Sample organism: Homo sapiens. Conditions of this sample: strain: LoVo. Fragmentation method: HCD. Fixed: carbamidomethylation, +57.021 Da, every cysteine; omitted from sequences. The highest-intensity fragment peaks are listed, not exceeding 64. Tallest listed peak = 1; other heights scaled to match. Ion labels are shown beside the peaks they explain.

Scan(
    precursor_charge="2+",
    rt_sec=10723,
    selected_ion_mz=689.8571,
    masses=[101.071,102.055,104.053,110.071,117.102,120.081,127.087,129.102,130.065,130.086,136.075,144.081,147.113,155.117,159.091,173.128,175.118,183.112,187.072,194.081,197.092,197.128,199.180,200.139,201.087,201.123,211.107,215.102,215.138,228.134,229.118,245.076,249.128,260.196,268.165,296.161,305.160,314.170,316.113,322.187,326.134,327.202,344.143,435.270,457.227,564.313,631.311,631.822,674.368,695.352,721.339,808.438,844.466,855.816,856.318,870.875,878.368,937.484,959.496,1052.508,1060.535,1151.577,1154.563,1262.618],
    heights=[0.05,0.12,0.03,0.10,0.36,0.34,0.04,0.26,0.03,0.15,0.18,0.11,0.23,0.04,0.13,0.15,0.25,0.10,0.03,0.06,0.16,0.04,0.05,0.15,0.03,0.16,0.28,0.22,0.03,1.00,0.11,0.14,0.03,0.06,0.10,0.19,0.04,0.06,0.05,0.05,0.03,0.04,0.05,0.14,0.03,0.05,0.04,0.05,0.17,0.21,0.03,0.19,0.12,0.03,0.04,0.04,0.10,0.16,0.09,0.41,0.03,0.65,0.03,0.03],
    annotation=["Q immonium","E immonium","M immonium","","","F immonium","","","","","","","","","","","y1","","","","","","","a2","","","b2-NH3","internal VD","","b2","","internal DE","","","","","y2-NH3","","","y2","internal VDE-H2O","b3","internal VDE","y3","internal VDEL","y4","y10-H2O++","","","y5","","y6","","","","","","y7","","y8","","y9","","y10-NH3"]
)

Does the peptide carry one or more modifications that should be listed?
Modifications to report: none.

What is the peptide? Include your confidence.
{"VQVDELMEIFR": 0.99}

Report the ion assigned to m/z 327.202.
That's b3 at m/z 327.202, in other words the first 3 residues (VQV), charge 1+.

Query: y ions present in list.
y1, y2, y3, y4, y5, y6, y7, y8 and y9.

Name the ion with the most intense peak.
The peak at m/z 228.134 comes from b2, that is, the first 2 residues (VQ), charge 1+.

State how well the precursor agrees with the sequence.
The m/z should be 689.8554 in theory, so the error is +2.5 ppm.